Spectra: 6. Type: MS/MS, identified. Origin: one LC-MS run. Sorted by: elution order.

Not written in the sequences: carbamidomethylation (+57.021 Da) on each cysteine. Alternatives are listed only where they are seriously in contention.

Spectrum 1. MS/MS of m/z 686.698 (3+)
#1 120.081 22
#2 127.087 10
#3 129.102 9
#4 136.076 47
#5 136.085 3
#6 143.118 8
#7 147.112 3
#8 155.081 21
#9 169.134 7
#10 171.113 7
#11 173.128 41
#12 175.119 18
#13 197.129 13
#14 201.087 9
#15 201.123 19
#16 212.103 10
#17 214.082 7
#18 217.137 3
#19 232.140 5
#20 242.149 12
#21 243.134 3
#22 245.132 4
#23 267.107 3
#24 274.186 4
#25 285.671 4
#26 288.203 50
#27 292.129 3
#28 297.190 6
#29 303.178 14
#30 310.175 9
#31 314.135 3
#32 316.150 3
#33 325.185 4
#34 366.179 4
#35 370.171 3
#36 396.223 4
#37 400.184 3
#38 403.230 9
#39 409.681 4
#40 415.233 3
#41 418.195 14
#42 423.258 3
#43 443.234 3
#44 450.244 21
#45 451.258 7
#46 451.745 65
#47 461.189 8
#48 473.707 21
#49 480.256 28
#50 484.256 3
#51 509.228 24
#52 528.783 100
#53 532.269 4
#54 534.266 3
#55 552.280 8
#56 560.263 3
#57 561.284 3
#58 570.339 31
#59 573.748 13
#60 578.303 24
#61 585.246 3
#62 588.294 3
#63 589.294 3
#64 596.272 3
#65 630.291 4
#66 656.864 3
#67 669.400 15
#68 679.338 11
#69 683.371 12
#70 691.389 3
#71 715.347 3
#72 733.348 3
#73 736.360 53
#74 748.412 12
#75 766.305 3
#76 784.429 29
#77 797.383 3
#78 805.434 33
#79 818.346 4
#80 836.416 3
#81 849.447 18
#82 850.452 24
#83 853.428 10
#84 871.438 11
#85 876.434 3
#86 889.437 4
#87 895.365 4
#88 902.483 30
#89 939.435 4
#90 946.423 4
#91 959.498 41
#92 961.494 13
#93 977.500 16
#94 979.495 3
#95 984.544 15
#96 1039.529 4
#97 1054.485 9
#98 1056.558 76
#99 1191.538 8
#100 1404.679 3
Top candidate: SSGVGSLLMGIPGPGGLQFAGR (0.99)
Mods: none
Calculated mass: 2057.0728 Da
Organism: Mycobacterium tuberculosis
Measured neutral mass: 2057.072 Da
Residues whose order the peaks leave open: S1-L7, L8-G10
Peak assignments:
| m/z | ion |
|---|---|
| 528.783 | y11++ |
| 1056.558 | y11 |
| 451.745 | y9++ |
| 959.498 | y10 |
| 173.128 | internal SL-CO |
| 805.434 | y8 |
| 902.483 | y9 |
| 480.256 | y10++ |
| 578.303 | y5 |
| 120.081 | imm F |
| 155.081 | internal PG |
| 450.244 | y4 |
| 201.123 | internal SL |
| 175.119 | y1 |
| 303.178 | y3 |
| 748.412 | y7 |
| 242.149 | internal LQ |
| 683.371 | b8-H2O |
| 871.438 | b10-H2O |
| 212.103 | internal GPG |
| 127.087 | internal PG-CO |
| 143.118 | internal GI-CO |
| 171.113 | internal GI |
| 214.082 | b3-H2O |
| 232.140 | y2 |
| 325.185 | internal GIPG |
| 245.132 | internal LM |
| 366.179 | internal PGPGG |
| 889.437 | b10 |
| 1039.529 | y11-NH3 |
| 415.233 | internal LLMG |
| 217.137 | internal LM-CO |
| 691.389 | y6 |
| 370.171 | b5-H2O |
| 561.284 | y5-NH3 |
| 588.294 | b7 |
| 443.234 | y9-NH3++ |

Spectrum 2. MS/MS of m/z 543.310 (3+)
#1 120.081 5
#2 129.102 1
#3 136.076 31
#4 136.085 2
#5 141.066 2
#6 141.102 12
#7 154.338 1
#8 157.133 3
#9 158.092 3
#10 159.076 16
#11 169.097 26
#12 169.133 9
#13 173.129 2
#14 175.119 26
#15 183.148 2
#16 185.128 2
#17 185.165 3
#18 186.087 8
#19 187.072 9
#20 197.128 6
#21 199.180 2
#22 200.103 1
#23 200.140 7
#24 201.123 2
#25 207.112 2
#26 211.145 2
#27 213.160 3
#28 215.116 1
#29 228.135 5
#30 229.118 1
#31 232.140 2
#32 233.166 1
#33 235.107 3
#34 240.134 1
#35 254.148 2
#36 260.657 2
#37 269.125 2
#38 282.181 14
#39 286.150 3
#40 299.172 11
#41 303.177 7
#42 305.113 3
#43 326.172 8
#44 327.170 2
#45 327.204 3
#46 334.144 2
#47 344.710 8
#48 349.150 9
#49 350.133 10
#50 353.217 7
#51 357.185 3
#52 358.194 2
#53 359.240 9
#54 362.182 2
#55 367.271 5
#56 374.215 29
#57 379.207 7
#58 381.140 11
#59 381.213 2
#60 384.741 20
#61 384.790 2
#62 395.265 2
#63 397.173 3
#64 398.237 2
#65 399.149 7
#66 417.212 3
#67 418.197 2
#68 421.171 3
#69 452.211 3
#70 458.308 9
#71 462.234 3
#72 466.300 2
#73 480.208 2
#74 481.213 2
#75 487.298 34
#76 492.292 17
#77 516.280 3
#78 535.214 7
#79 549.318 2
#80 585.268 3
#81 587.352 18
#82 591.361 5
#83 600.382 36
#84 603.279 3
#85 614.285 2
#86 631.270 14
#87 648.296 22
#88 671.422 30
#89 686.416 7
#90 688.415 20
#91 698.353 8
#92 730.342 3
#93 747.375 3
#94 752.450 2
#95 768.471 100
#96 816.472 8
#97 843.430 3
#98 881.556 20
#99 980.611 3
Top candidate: DAYANLVLPALLAQR (0.99)
Mods: none
Calculated mass: 1626.9093 Da
Organism: Mycobacterium tuberculosis
Measured neutral mass: 1626.908 Da
Residues whose order the peaks leave open: D1-A2
Peak assignments:
| m/z | ion |
|---|---|
| 768.471 | y7 |
| 600.382 | y5 |
| 487.298 | y4 |
| 136.076 | imm Y |
| 671.422 | y6 |
| 374.215 | y3 |
| 169.097 | internal PA |
| 175.119 | y1 |
| 648.296 | b6 |
| 384.741 | y7++ |
| 881.556 | y8 |
| 159.076 | a2 |
| 631.270 | b6-NH3 |
| 282.181 | internal LPA |
| 141.102 | internal PA-CO |
| 299.172 | internal ANL |
| 350.133 | b3 |
| 187.072 | b2 |
| 349.150 | internal YAN |
| 186.087 | internal AN |
| 200.140 | internal NL-CO |
| 303.177 | y2 |
| 535.214 | b5 |
| 228.135 | internal NL |
| 235.107 | internal AY |
| 421.171 | b4 |
| 357.185 | y3-NH3 |
| 157.133 | internal AL-CO |
| 730.342 | b7-NH3 |
| 158.092 | y1-NH3 |
| 843.430 | b8-NH3 |
| 286.150 | y2-NH3 |
| 327.204 | internal NLV |
| 185.165 | internal LV-CO |
| 213.160 | internal LV |
| 462.234 | internal YANL |
| 207.112 | internal AY-CO |
| 466.300 | internal PALLA |
| 398.237 | internal ANLV |
| 185.128 | internal AL |
| 183.148 | internal LP-CO |
| 395.265 | internal LPAL |
| 211.145 | internal LP |
| 200.103 | internal AQ |

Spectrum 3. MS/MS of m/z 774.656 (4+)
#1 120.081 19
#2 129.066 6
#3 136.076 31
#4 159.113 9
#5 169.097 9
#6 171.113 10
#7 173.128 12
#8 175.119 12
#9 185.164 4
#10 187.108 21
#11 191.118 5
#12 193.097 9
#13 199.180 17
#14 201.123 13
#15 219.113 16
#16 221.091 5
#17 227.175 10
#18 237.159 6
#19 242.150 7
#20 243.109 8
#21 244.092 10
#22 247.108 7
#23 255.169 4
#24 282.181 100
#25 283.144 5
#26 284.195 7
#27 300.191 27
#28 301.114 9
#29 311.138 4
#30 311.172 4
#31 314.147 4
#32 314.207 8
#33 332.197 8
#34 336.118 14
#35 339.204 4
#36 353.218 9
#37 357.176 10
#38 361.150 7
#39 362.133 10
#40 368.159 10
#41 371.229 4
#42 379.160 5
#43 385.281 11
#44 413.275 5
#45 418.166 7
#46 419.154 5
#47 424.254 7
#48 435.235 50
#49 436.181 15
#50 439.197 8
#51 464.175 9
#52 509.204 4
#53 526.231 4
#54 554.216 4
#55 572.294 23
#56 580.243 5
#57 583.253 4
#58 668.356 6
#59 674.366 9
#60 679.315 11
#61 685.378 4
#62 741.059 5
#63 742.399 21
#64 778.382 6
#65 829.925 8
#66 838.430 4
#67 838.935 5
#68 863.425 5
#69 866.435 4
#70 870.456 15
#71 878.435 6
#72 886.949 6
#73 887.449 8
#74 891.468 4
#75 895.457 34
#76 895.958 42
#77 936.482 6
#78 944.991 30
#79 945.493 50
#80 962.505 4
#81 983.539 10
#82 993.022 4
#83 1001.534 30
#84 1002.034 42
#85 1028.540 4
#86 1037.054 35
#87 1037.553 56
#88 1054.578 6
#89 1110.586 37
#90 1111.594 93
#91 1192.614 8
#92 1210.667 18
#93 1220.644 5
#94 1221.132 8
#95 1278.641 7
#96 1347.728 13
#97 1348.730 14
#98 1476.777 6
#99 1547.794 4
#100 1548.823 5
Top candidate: VSLLGADGYFALVNQAEHVGALQGLHPYR (0.99)
Mods: none
Calculated mass: 3094.5989 Da
Organism: Mycobacterium tuberculosis
Measured neutral mass: 3094.595 Da
Residues whose order the peaks leave open: V1-S2, G5-Y9, P27-Y28
Peak assignments:
| m/z | ion |
|---|---|
| 282.181 | b3-H2O |
| 1111.594 | y10 |
| 1037.553 | y9-NH3 |
| 945.493 | y17++ isotope |
| 435.235 | y3 |
| 895.958 | y16++ isotope |
| 1002.034 | y18++ isotope |
| 1110.586 | y20++ |
| 1037.054 | y19++ |
| 895.457 | y16++ |
| 136.076 | imm Y |
| 944.991 | y17++ |
| 1001.534 | y18++ |
| 300.191 | b3 |
| 572.294 | y4 |
| 187.108 | b2 |
| 742.399 | y6 |
| 120.081 | imm F |
| 1210.667 | y11 |
| 199.180 | internal LL-CO |
| 219.113 | internal FA |
| 870.456 | y7 |
| 336.118 | internal DGY |
| 1348.730 | y12 isotope |
| 1347.728 | y12 |
| 201.123 | internal SL |
| 175.119 | y1 |
| 173.128 | internal SL-CO |
| 385.281 | a4 |
| 983.539 | y8 |
| 357.176 | internal LGAD |
| 244.092 | internal GAD |
| 171.113 | internal LG |
| 368.159 | internal GYF |
| 227.175 | internal LL |
| 159.113 | a2 |
| 169.097 | b2-H2O |
| 193.097 | internal GY-CO |
| 674.366 | y12++ |
| 301.114 | internal GADG |
| 829.925 | y15-NH3++ |
| 887.449 | y16-NH3++ isotope |
| 332.197 | internal FAL |
| 314.207 | internal SLL |
| 439.197 | internal GYFA |
| 243.109 | internal NQ |
| 242.150 | internal LQ |
| 284.195 | internal LLG |
| 936.482 | y17-NH3++ |
| 1476.777 | y13 |
| 129.066 | internal GA |
| 668.356 | y5-NH3 |
| 886.949 | y16-NH3++ |
| 1054.578 | y9 |
| 283.144 | internal YF-CO |
| 221.091 | internal GY |
| 191.118 | internal FA-CO |
| 838.935 | y15++ isotope |
| 413.275 | b4 |
| 1548.823 | y14 isotope |
| 314.147 | internal NQA |
| 838.430 | y15++ |
| 1547.794 | y14 |
| 685.378 | y5 |
| 311.138 | internal YF |
| 1028.540 | y19-NH3++ |
| 371.229 | internal SLLG |

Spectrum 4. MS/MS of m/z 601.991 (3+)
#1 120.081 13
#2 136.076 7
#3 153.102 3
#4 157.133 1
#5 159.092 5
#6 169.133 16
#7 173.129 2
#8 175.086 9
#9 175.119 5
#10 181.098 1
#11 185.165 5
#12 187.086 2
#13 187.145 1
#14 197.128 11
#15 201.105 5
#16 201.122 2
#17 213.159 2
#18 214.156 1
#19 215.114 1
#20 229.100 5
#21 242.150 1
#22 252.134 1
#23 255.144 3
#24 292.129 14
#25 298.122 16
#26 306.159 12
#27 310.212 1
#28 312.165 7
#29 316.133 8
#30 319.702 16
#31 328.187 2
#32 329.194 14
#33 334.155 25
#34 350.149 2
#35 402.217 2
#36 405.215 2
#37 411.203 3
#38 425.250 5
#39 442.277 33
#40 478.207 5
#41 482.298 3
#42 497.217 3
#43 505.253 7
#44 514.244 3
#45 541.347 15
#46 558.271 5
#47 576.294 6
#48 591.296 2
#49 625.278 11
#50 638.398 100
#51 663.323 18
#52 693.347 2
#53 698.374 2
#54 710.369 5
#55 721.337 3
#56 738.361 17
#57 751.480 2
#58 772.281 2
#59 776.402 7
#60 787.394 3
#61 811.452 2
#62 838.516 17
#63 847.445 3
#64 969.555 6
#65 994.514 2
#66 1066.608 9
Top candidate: FWYQIPMSLPVIGPR (0.99)
Mods: none
Calculated mass: 1802.9542 Da
Organism: Mycobacterium tuberculosis
Measured neutral mass: 1802.951 Da
Residues whose order the peaks leave open: F1-W2, G13-P14
Peak assignments:
| m/z | ion |
|---|---|
| 638.398 | y6 |
| 442.277 | y4 |
| 334.155 | b2 |
| 838.516 | y8 |
| 738.361 | b5 |
| 319.702 | y6++ |
| 298.122 | internal PMS-H2O |
| 169.133 | internal PV-CO |
| 541.347 | y5 |
| 292.129 | internal YQ |
| 329.194 | y3 |
| 120.081 | imm F |
| 306.159 | a2 |
| 625.278 | b4 |
| 197.128 | internal PV |
| 1066.608 | y10 |
| 316.133 | internal PMS |
| 136.076 | imm Y |
| 312.165 | y3-NH3 |
| 969.555 | y9 |
| 175.119 | y1 |
| 159.092 | imm W |
| 201.105 | internal PM-CO |
| 229.100 | internal PM |
| 425.250 | y4-NH3 |
| 710.369 | a5 |
| 478.207 | internal WYQ |
| 497.217 | b3 |
| 721.337 | b5-NH3 |
| 255.144 | y2-NH3 |
| 173.129 | internal SL-CO |
| 751.480 | y7 |
| 405.215 | internal YQI |
| 591.296 | internal WYQI |
| 201.122 | internal SL |
| 350.149 | internal WY |
| 242.150 | internal QI |
| 214.156 | internal QI-CO |
| 310.212 | internal LPV |
Looks chimeric with: IVDIGAELFAISAACVR (3+), giving b2 213.159, b3 328.187, y4 505.253, y5 576.294, y6 663.323, b7 698.374, y7 776.402, b8 811.452, y8 847.445, y9 994.514

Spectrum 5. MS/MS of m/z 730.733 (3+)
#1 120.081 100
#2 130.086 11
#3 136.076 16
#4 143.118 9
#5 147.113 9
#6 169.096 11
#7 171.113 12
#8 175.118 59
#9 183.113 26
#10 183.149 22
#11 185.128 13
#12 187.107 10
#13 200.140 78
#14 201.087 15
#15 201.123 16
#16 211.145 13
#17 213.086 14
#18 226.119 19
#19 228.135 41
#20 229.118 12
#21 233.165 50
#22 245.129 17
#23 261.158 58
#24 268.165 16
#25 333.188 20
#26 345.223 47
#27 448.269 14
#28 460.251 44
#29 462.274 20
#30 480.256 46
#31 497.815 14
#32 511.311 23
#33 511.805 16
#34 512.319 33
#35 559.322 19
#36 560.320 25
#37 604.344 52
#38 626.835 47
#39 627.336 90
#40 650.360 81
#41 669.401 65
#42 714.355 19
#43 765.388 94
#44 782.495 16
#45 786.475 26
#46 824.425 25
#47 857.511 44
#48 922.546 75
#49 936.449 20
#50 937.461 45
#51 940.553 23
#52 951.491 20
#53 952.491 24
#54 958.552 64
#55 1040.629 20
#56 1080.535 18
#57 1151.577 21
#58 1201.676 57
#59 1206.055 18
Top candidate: RLGLTGALGTVAESVDGIFTGR (0.99)
Mods: none
Calculated mass: 2189.1804 Da
Organism: Mycobacterium tuberculosis
Measured neutral mass: 2189.177 Da
Residues whose order the peaks leave open: R1-A7, G9-T10, S14-V15, G17-I18, T20-G21
Peak assignments:
| m/z | ion |
|---|---|
| 120.081 | imm F |
| 765.388 | y7 |
| 650.360 | y6 |
| 922.546 | b10-H2O |
| 669.401 | b7 |
| 175.118 | y1 |
| 480.256 | y4 |
| 952.491 | y20-NH3++ |
| 940.553 | b10 |
| 511.311 | b11-H2O++ |
| 1151.577 | y11 |
| 333.188 | y3 |
| 951.491 | y9 |
| 462.274 | b10-NH3++ |
| 1080.535 | y10 |
| 782.495 | b8 |
| 511.805 | b11-NH3++ |

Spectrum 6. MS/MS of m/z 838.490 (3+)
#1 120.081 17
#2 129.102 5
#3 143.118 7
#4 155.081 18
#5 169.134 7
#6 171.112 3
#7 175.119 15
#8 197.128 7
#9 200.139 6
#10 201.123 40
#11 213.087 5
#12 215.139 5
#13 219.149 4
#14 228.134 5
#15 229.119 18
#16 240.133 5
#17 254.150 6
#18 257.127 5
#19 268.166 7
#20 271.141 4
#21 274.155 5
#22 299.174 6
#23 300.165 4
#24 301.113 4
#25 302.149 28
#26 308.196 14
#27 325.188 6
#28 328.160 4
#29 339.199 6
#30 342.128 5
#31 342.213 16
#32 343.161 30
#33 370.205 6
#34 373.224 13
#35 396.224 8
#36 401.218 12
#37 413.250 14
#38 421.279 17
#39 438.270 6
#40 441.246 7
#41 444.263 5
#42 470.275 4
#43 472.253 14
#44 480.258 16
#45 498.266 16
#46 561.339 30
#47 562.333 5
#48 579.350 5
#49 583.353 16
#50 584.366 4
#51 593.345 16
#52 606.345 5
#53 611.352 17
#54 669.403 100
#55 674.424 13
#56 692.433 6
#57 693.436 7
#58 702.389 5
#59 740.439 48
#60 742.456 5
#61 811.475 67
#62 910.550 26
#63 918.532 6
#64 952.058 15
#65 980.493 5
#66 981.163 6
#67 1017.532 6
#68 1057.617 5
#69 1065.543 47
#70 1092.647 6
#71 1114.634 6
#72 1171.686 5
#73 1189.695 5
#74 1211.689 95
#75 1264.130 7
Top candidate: GIAGAAGLPPLLGTLPGFVAAPVLNAR (0.99)
Mods: none
Calculated mass: 2512.4530 Da
Organism: Mycobacterium tuberculosis
Measured neutral mass: 2512.448 Da
Residues whose order the peaks leave open: G1-I2, A3-G4, P9-L11, L12-T14, P22-A26
Peak assignments:
| m/z | ion |
|---|---|
| 669.403 | y6 |
| 1211.689 | y12 |
| 811.475 | y8 |
| 740.439 | y7 |
| 302.149 | internal PGF |
| 910.550 | y9 |
| 155.081 | internal PG |
| 421.279 | internal LPPL |
| 120.081 | imm F |
| 611.352 | b8 |
| 498.266 | b7 |
| 593.345 | b8-H2O |
| 583.353 | a8 |
| 480.258 | b7-H2O |
| 342.213 | a5 |
| 175.119 | y1 |
| 952.058 | y19++ |
| 413.250 | a6 |
| 308.196 | internal LPP |
| 472.253 | internal PGFVA |
| 401.218 | internal PGFV |
| 441.246 | b6 |
| 268.166 | internal GLP |
| 197.128 | internal PV |
| 169.134 | internal PV-CO |
| 143.118 | a2 |
| 1114.634 | y11 |
| 200.139 | internal LN-CO |
| 299.174 | b4 |
| 370.205 | b5 |
| 918.532 | b11 |
| 339.199 | internal AGLP |
| 257.127 | internal GAAG |
| 1189.695 | b14 |
| 240.133 | internal AAP |
| 1171.686 | b14-H2O |
| 228.134 | internal LN |
| 1057.617 | y10 |
| 606.345 | y12++ |
| 579.350 | internal PPLLGT |
| 215.139 | internal TL |
| 584.366 | a8 isotope |
| 470.275 | a7 |
| 271.141 | internal AGAA |
| 171.112 | b2 |

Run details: Taxonomy: Mycobacterium tuberculosis TBR27. Membrane domains of Mycobacterium tuberculosis were separated by sucrose density gradient into the inner membrane domain (IMD) and the conventional plasma membrane-cell wall fraction (PM-CW). Proteomes were compared in biological triplicates. A separate IP experiment used PyrD-HA to purify IMD vesicles, with wild-type as negative control. Membrane fractions pelleted, SDS-PAGE short run, in-gel trypsin digestion; nanoLC on C18 column, 150 min gradient, Q Exactive DDA, HCD. Sample conditions: material: inner membrane domain fraction; medium: Middlebrook 7H9 with OADC. Cleaved with trypsin. The spectra were recorded on Q Exactive.